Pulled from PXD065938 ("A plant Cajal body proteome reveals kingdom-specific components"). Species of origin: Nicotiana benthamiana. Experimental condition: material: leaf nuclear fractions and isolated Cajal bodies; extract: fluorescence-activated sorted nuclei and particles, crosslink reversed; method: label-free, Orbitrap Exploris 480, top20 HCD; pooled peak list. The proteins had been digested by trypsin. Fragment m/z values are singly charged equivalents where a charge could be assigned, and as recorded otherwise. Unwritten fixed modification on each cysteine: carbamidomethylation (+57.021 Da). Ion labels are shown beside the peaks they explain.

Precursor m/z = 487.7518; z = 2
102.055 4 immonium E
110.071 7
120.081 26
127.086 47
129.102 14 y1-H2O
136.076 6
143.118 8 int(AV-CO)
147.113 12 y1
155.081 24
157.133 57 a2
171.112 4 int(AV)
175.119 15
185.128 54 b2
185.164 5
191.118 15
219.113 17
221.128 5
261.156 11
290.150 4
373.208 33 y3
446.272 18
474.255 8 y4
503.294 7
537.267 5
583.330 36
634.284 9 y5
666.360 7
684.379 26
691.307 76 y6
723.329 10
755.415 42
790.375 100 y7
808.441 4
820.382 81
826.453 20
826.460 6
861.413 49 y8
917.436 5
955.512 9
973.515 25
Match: LAVGCTPEK - 0.99
Formula: C41H71N11O14S
Mass error: -1.3 ppm
Matched intensity: 47%
Cleavages seen: 7 of 8
Neutral mass: 973.489 Da
Order not fixed by the main ion series: P7-E8